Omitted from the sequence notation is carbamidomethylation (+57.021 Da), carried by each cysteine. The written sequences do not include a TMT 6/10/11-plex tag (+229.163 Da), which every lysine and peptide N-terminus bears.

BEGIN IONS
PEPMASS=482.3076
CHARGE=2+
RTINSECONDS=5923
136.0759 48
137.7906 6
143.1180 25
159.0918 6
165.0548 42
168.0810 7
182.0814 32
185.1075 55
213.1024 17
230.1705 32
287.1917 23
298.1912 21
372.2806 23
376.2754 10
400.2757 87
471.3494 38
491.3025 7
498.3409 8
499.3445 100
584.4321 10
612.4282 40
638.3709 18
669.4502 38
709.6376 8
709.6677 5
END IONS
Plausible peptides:
- GLVLGIY [99%]
Chemical formula: C44[13C]4H79N8[15N]O11 | Monoisotopic mass: 962.6004 Da | Mass error: +0.3 ppm | Explained intensity: 67% | Cleavages seen: 6 of 6 | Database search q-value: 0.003 | Source protein: Cytosol aminopeptidase (Lap3, Q9CPY7) | Position in protein: 35-41 | Precursor neutral mass: 962.601 Da | Order not fixed by the main ion series: none
Annotation: imm Y 136.0759, y1 182.0814, tag ion 230.1705, b1 287.1917, a2 372.2806, b2 400.2757, a3 471.3494, b3 499.3445, a4 584.4321, b4 612.4282, b5 669.4502

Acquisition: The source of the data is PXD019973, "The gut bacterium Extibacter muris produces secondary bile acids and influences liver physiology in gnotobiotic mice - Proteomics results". Biological source: Mus musculus. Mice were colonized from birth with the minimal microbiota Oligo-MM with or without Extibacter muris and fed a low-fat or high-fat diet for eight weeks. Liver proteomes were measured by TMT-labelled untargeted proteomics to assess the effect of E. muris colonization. Recorded for this sample: material: liver. The enzyme used for digestion was trypsin. Spectra were acquired on Q Exactive HF.